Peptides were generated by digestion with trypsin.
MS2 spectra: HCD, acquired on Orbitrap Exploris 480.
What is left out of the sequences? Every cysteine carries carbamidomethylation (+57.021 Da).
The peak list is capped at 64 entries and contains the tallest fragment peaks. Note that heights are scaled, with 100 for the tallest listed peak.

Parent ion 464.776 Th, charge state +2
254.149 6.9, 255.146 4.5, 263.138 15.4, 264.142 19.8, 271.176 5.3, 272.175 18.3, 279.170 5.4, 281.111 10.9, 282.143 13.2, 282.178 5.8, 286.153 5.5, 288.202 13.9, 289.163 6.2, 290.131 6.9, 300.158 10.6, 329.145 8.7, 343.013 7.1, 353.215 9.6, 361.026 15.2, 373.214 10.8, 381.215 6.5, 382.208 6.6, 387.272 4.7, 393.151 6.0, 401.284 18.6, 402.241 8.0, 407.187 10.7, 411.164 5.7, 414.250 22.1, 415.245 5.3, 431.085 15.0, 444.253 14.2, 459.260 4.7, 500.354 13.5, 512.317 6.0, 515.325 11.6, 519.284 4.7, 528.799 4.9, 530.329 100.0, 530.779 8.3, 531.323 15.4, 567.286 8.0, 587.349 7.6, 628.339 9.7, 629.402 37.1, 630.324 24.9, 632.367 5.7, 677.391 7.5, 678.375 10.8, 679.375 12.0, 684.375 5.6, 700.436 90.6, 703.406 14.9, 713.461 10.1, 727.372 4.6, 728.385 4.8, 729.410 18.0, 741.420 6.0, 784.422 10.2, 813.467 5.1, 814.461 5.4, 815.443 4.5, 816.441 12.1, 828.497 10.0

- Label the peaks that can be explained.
  y2 +IR at 288.202, y3 +L at 401.284, y4 +E at 530.329, y5 +V at 629.402, y6 +A at 700.436, b3 +EVA at 300.158, y2-NH3 at 271.176, y4-H2O at 512.317, b3-H2O at 282.143, b4-H2O at 381.215

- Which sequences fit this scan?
  - EVAVELIR: confident, 99%

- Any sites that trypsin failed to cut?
  None present.

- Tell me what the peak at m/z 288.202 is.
  m/z 288.202 = y2; the last 2 residues (IR), charge 1+.

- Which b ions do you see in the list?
  b3.

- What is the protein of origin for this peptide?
  Uncharacterized protein (MXAN_0144, Q1DFZ6), residues 743 to 750.